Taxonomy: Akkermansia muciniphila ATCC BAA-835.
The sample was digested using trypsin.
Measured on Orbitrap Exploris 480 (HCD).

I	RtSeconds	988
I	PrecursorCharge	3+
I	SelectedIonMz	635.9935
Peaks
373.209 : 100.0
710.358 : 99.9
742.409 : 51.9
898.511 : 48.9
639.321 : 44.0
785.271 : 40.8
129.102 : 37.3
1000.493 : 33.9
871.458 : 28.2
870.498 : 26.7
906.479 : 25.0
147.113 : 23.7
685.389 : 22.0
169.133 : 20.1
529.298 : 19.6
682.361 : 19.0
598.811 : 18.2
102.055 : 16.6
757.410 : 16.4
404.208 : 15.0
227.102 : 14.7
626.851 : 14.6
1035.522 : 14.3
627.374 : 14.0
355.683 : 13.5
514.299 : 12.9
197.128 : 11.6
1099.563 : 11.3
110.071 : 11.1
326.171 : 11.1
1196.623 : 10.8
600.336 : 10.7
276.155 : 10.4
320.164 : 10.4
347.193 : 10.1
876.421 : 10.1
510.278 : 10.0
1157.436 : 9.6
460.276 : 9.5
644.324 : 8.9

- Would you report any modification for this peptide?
  None to report.

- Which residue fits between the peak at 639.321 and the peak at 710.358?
  The gap comes to 71.037. The residue that fits is alanine (A), residue mass 71.037.

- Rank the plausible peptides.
  RGPQAEAPVEEGPQLAEK
Confidence: near certain, 99%
Also possible: n/a

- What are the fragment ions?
  y1 (147.113); y2 (276.155); y3 (347.193); y4 (460.276); y6 (685.389); y7 (742.409); y8 (871.458); y9 (1000.493); y10 (1099.563); y11 (1196.623); y11(2+) (598.811); b5 (510.278); b6 (639.321); b6(2+) (320.164); b7 (710.358); b7(2+) (355.683); b8(2+) (404.208); b9 (906.479); b10 (1035.522); y1-H2O (129.102); a7 (682.361); int(PV-CO) (169.133); int(PV) (197.128); int(PVE) (326.171); imm E (102.055)
Probable co-eluting peptide: AGGSKLLDGVPEK (2+, m/z 635.85): y3 (373.209); b6 (514.299); y5 (529.298); y6 (644.324); y7 (757.410); y8 (870.498)